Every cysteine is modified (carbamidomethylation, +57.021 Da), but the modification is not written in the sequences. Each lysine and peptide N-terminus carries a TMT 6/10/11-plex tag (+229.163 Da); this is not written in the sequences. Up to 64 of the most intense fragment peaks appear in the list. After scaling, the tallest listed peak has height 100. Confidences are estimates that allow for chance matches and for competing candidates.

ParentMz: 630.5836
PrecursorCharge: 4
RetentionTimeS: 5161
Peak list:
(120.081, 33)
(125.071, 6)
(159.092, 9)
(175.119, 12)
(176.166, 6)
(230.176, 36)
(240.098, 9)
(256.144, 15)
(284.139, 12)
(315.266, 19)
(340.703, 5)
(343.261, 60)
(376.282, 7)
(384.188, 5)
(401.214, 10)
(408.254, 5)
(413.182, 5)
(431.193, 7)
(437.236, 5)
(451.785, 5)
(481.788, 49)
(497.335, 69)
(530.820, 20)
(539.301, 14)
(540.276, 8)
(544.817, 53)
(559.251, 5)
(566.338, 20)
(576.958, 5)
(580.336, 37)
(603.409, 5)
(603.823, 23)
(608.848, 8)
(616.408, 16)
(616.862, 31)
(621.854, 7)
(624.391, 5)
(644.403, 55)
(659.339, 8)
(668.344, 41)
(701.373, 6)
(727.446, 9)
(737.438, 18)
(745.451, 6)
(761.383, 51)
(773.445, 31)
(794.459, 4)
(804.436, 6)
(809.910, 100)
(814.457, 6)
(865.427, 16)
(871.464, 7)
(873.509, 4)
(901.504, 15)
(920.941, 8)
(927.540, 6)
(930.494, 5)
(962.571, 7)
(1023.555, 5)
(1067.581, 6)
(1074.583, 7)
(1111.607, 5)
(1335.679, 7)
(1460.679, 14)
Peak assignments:
120.081: imm F
159.092: imm W
175.119: y1+
256.144: internal-PW-CO
284.139: internal-PW
315.266: a1+
343.261: b1+
384.188: y3-NH3+
401.214: y3+
408.254: y5++
413.182: internal-PWE
431.193: internal-PGFE
481.788: y6++
497.335: b3+
539.301: y7++
540.276: y11+++
559.251: internal-PGFEQ
603.823: y8++
616.408: a4+
644.403: b4+
659.339: y9-H2O++
668.344: y9++
745.451: a5+
761.383: y10++
773.445: b5+
809.910: y11++
865.427: y12-NH3++
873.509: a6+
901.504: b6+
962.571: y6+
1335.679: y9+
Plausible peptides:
1. IPGFEQPWEEDFGKPER (99%)
Mods: only the fixed ones; Precursor error: +6.1 ppm; Explained intensity: 65%; Bond coverage: 13 of 16; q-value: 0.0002; Source protein: Phosphoribosylformylglycinamidine synthase (purL, Q8XA46); Position in protein: 342-358; Protein's organism: Escherichia coli; Order not fixed by the main ion series: P2-G3, G13-K14, P15-E16

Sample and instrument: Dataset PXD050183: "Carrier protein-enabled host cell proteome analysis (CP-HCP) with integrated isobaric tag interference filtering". The sample material stems from Escherichia coli. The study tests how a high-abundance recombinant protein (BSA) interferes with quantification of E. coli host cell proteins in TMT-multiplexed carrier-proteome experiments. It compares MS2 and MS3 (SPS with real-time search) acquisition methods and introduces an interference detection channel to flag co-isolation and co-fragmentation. Protease used: trypsin. Instrument and fragmentation method: Orbitrap Fusion, HCD.